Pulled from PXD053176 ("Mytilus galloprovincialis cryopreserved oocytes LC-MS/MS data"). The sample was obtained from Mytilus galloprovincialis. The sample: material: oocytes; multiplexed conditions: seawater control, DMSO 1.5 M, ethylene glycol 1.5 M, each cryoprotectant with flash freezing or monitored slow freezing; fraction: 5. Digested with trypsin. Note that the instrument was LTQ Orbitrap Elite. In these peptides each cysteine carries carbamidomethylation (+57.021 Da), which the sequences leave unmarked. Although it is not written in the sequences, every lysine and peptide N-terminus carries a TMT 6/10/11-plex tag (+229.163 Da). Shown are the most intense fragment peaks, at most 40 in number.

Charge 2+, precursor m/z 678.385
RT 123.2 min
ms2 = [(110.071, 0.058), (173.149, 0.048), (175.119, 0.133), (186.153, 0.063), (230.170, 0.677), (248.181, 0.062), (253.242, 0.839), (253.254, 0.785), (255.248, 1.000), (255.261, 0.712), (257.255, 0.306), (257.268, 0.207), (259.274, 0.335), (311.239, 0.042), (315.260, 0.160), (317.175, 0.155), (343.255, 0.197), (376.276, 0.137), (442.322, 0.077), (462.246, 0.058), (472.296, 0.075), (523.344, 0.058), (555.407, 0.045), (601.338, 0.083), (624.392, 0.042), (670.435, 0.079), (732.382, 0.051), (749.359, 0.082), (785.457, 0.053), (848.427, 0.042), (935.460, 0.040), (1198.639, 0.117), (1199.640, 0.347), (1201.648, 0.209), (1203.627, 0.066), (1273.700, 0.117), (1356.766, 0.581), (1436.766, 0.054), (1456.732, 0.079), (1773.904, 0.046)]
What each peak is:
- 230.170: whole tag
- 343.255: b1+
- 315.260: a1+
- 376.276: y1+
- 601.338: b3+
- 472.296: b2+
- 523.344: y2+
- 732.382: b4+
- 624.392: y3+
What it could be:
* LEEMTFK (confidence 0.90)
PTMs: only the fixed ones | Chemical formula: C56[13C]8H104N10[15N]2O17S | Matched intensity: 18% | Bond coverage: 6 of 6 | Protein: Large ribosomal subunit protein mL64 (MGAL_10B008342, A0A8B6C9Q6) | Observed mass: 1354.755 Da